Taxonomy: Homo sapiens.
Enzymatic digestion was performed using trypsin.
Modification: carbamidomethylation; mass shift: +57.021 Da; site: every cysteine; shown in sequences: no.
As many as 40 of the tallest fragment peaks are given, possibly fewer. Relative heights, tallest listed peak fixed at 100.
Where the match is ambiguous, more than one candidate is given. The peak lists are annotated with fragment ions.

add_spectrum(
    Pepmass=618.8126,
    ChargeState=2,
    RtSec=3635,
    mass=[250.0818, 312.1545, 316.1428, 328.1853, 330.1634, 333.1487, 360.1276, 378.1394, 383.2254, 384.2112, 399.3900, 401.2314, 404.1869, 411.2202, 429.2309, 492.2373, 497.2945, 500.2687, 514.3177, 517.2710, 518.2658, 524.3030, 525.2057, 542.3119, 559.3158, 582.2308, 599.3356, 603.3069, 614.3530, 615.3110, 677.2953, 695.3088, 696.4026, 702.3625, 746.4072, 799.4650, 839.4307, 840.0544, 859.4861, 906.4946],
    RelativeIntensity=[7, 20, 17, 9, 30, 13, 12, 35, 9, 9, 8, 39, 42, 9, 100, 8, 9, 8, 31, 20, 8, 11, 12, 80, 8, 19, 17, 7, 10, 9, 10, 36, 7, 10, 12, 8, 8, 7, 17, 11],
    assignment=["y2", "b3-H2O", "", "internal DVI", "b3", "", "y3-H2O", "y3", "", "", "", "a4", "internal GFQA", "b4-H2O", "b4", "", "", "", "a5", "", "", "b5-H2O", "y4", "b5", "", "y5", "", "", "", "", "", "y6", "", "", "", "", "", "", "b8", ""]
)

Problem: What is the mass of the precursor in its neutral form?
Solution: 1235.611 Da, found by subtracting 1.00728 from the m/z and multiplying the difference by 2.

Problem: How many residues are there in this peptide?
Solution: Its length is 11 residues.

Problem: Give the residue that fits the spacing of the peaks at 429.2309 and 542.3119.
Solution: Gap: 113.0810 | Match: leucine or isoleucine (L/I) | Residue mass: 113.0841

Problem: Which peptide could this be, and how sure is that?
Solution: ITDVIIGFQAC, probability 0.99